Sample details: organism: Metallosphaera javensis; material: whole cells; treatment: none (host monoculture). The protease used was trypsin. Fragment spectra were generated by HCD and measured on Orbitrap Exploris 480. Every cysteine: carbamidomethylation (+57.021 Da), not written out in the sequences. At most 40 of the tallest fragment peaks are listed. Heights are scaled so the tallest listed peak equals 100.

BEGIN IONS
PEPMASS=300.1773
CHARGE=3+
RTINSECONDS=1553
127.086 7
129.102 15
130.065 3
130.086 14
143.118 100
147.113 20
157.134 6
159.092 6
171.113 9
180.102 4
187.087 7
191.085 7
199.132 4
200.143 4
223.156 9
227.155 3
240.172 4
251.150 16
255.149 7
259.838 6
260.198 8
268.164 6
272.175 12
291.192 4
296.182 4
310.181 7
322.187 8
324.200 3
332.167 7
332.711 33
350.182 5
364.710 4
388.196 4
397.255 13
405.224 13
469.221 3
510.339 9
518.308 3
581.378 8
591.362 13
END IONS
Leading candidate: GLM[Oxidation]AIHIK (prob. 0.80) / GIM[Oxidation]ALHIK (prob. 0.20)
These differ only by I and L, which have the same mass.
Precursor neutral mass: 897.510 Da
Fragment matches, assuming the first: y1-H2O 129.102, y1-NH3 130.086, a2 143.118, y1 147.113, b2 171.113, y3²⁺ 199.132, internal IH-CO 223.156, internal IH 251.150, y2 260.198, y5²⁺ 291.192, internal AIH 322.187, y6-CH4SO²⁺ 332.711, y6²⁺ 364.710, y3 397.255, internal M[Oxidation]AIH 469.221, y4 510.339, y5 581.378